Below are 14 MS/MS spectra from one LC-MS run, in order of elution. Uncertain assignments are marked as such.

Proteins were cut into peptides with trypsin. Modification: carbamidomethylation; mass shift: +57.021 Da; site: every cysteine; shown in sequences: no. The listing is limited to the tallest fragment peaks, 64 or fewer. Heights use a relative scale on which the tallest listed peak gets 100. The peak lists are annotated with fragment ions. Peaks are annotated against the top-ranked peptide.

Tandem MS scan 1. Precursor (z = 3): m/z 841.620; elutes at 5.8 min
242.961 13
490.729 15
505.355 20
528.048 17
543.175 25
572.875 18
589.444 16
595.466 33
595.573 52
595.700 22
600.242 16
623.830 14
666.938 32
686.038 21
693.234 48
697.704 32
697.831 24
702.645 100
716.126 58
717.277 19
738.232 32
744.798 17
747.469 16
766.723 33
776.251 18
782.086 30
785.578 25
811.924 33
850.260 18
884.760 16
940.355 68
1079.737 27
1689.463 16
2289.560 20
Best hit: not identified

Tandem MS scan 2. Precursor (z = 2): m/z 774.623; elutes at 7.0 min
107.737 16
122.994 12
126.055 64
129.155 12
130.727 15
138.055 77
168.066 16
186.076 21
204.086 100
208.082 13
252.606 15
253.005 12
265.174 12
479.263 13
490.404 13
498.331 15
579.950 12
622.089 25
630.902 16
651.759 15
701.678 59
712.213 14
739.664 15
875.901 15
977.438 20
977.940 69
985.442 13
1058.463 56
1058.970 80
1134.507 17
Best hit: unidentified

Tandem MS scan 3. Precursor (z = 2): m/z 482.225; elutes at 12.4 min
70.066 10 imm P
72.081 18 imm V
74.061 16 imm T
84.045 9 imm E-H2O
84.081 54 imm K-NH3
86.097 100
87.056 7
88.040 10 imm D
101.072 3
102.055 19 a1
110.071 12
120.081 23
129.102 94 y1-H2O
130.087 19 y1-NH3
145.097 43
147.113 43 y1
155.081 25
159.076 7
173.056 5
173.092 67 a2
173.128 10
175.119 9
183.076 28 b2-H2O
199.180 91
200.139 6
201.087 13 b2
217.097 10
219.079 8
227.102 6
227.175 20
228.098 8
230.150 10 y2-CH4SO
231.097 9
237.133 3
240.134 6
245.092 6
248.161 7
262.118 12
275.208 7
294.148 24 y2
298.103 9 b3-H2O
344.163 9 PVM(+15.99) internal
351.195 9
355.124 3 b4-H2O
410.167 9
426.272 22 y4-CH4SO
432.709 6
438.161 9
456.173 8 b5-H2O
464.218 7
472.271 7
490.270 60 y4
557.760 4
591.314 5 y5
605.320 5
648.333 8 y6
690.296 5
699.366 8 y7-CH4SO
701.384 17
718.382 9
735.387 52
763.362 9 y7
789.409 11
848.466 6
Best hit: EADGTPVM(+15.99)K - 95%
PTMs: oxidation on M8 | Cleavages seen: 6 of 8 | Residues the ladder does not order: E1-A2, P6-V7

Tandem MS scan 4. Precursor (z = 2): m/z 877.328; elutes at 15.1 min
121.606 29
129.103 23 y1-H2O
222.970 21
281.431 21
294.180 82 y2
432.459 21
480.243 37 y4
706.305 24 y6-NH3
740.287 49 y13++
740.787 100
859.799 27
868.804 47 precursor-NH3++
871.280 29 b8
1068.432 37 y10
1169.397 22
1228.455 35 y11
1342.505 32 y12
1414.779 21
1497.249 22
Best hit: NCHNCGGACQDGEFK - 99%
PTMs: only the fixed ones | Cleavages seen: 7 of 14 | Residues the ladder does not order: N1-C2, G6-A8, C9-D11, G12-E13, F14-K15

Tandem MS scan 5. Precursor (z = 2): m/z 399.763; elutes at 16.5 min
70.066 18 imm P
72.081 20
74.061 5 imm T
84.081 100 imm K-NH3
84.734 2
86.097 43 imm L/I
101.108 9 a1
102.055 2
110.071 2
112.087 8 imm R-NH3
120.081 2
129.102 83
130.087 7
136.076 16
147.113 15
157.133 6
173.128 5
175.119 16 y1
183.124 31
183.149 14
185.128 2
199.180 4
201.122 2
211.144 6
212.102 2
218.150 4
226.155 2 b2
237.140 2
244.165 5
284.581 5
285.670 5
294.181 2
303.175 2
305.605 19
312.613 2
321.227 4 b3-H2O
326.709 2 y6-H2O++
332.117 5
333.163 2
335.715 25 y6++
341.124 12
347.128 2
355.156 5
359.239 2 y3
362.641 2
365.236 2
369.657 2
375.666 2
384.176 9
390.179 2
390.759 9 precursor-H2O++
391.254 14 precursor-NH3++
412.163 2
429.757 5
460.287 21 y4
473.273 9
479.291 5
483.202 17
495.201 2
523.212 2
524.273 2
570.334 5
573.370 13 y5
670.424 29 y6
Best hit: KPITIAR - 65% / KPITLAR - 15%
The I/L forms fit the peaks equally well.

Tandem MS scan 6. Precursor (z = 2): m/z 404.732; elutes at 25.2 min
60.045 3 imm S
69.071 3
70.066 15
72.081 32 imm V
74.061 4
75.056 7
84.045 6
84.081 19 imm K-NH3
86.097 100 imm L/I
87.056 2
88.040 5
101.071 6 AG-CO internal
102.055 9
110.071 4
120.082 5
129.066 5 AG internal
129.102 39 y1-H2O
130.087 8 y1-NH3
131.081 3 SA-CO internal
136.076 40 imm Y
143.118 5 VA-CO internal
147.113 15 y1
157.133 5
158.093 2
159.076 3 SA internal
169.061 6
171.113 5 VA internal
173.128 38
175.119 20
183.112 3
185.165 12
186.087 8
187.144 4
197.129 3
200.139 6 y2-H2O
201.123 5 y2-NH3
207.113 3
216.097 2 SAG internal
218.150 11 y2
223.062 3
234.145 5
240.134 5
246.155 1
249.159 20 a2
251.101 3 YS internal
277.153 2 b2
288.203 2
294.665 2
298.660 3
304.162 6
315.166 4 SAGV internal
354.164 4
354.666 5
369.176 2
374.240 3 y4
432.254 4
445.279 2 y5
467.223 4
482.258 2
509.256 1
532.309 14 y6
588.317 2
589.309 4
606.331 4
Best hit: LYSAGVAK - 75%

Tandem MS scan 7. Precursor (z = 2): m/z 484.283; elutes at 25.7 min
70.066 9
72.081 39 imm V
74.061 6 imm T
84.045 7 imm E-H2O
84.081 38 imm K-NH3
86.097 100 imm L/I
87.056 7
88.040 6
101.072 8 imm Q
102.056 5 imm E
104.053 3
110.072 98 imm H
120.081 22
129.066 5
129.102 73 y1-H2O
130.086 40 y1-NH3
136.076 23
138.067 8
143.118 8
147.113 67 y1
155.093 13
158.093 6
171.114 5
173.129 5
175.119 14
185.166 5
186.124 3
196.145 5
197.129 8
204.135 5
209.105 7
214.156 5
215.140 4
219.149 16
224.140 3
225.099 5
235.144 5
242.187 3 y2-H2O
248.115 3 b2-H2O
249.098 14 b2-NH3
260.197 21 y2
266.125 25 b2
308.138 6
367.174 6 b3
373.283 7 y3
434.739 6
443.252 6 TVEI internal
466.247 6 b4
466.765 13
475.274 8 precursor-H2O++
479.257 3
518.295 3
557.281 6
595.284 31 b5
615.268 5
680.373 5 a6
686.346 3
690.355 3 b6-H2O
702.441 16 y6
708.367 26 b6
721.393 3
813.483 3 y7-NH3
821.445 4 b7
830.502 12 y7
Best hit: HQTVEIIK - 95%
PTMs: none | Cleavages seen: 7 of 7 | Residues the ladder does not order: none

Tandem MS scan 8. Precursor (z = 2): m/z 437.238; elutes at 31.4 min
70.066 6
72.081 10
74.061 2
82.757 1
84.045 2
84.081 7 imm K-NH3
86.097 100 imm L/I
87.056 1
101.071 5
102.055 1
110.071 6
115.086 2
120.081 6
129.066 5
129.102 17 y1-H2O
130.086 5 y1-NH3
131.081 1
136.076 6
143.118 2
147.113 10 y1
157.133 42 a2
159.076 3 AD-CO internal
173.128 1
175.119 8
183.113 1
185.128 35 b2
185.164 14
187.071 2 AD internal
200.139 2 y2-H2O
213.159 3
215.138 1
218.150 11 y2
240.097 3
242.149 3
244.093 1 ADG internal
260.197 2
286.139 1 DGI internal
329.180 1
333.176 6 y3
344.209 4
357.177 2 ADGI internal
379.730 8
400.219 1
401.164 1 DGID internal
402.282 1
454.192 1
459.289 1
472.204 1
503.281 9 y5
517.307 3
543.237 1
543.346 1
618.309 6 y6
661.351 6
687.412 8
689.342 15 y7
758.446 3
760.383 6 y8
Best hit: LAADGIDAK - 95%
PTMs: none | Cleavages seen: 7 of 8 | Residues the ladder does not order: G5-I6

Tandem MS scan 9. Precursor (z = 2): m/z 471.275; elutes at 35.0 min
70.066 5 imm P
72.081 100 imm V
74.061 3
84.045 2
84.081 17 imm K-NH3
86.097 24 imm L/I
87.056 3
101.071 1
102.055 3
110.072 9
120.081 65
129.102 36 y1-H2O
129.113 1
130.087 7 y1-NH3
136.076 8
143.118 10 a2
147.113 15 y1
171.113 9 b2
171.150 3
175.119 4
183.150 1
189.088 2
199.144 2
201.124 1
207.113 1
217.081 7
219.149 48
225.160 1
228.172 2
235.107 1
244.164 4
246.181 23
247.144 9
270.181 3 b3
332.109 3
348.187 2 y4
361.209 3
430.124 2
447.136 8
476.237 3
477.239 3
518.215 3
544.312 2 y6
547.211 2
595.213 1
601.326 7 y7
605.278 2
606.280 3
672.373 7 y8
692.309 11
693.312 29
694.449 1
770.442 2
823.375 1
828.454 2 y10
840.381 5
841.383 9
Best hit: IGVAGPVGSGK - 90%
PTMs: none | Cleavages seen: 7 of 10 | Residues the ladder does not order: P6-V7, G8-G10
Further peaks fit a co-eluting peptide: VFSEDDVK, charge 2, m/z 469.73; its peaks: y2 246.181, b2 247.144, y3 361.209, y4 476.237, y5 605.278, y6 692.309

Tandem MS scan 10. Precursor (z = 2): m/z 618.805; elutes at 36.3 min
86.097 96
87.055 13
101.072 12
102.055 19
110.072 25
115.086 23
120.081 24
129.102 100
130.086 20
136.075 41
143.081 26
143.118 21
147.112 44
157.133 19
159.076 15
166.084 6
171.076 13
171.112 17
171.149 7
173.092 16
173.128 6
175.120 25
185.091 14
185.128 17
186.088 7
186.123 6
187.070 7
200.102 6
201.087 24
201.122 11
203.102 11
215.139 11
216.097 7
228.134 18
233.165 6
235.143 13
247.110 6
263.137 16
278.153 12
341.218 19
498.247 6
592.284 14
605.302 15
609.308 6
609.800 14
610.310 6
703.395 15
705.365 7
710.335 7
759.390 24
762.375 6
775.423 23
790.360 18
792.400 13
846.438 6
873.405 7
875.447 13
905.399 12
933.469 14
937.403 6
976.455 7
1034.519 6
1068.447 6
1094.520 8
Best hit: no peptide assigned

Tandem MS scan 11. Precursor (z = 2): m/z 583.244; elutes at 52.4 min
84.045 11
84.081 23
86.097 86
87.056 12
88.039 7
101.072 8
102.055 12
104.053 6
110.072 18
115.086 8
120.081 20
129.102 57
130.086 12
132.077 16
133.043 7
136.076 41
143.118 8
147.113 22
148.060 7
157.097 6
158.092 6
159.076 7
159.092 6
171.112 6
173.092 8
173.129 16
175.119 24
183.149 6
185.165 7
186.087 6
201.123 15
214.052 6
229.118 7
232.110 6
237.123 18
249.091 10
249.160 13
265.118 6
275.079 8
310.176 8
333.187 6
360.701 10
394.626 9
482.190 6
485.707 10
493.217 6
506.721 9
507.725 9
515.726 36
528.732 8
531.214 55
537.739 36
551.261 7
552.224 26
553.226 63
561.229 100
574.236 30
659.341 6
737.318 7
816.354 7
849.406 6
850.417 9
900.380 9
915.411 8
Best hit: not identified

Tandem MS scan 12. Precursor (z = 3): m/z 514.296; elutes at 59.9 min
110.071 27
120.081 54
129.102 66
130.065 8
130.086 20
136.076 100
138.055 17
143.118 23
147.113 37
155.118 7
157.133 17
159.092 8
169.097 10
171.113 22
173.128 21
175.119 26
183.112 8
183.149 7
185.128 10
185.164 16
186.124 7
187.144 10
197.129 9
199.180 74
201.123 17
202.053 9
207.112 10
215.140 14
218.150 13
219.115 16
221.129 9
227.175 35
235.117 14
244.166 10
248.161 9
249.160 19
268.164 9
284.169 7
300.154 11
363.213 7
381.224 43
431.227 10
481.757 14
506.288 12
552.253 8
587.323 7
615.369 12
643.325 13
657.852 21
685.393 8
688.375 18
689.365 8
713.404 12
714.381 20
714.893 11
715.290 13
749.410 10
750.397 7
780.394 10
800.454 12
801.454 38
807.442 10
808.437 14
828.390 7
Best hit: no peptide assigned

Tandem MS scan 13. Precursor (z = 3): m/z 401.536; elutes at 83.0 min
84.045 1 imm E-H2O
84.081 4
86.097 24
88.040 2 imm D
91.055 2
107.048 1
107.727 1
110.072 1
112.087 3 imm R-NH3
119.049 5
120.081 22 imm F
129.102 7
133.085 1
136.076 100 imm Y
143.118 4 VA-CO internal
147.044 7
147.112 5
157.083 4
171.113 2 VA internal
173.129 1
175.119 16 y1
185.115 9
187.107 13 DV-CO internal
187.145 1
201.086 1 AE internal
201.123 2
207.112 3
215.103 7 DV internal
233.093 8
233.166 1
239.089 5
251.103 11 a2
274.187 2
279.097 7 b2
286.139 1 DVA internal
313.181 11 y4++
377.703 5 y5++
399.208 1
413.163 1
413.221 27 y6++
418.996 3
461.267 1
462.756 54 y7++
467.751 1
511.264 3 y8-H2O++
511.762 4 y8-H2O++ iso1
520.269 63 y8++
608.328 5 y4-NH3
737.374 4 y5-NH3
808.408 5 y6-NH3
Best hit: YDVAEFFRR - 98%
PTMs: none | Cleavages seen: 6 of 8 | Residues the ladder does not order: F6-R8

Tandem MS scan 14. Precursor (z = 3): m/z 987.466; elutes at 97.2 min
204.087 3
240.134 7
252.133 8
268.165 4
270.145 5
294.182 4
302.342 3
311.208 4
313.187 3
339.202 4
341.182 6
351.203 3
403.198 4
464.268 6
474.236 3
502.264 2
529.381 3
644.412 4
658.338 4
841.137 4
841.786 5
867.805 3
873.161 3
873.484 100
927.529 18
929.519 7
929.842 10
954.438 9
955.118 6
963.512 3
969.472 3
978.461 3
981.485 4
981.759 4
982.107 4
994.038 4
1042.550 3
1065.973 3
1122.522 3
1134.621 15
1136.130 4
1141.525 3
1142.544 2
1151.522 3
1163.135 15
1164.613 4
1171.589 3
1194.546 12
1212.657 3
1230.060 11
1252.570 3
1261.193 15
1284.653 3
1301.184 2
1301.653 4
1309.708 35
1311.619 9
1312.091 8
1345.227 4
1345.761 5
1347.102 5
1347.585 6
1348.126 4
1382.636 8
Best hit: not identified